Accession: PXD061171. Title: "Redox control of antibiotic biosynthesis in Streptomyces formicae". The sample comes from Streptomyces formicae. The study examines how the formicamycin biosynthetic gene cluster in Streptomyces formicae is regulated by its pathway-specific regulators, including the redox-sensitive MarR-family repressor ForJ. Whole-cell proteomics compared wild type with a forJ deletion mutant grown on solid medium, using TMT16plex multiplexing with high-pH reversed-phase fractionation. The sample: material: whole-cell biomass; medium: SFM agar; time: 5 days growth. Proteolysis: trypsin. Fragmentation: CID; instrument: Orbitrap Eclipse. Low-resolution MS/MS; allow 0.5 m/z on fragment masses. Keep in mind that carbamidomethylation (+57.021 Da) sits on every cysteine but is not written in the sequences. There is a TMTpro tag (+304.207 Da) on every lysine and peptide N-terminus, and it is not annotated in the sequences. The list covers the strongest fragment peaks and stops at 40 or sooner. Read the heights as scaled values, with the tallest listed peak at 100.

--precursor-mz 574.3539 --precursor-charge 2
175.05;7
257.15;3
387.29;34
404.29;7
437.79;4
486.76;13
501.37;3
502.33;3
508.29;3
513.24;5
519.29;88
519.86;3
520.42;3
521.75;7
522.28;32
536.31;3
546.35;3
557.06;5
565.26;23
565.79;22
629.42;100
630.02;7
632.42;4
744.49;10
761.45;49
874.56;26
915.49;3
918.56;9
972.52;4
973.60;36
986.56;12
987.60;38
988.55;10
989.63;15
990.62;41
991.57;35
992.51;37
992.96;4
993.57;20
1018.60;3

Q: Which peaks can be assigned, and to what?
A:
175.05: y1 +R
387.29: y3 +LV
629.42: y5 +LE
744.49: y6 +D
404.29: b1 +V
519.29: b2 +D
632.42: b3 +L
761.45: b4 +E
874.56: b5 +L
973.60: b6 +V
257.15: y2-NH3
501.37: b2-H2O
565.26: parent-H2O 2+

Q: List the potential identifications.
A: VDLELVR
Confidence in the match: 99%